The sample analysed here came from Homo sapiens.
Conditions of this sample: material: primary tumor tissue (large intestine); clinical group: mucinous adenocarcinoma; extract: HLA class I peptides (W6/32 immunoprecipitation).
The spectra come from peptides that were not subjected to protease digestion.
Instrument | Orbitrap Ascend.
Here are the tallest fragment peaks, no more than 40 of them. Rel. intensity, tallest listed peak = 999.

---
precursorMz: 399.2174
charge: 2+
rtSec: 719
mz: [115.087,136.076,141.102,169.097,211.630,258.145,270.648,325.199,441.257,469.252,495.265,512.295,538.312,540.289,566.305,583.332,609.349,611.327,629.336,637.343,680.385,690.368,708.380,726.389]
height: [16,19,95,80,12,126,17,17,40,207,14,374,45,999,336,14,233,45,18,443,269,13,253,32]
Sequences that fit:
#1 APRSGAPAA | 75%
#2 APRGSAPAA | 25%
More than one sequence is compatible with the scan.
Fragment matches, taking the likeliest candidate: a2 (141.102), b2 (169.097), y3 (258.145), b6^2 (270.648), b3 (325.199), a5 (441.257), b5 (469.252), a6 (512.295), b6 (540.289), int(PRSGAP) (566.305), a7 (609.349), y7-18 (611.327), y7 (629.336), b7 (637.343), a8 (680.385), b8-18 (690.368), b8 (708.380), y8 (726.389)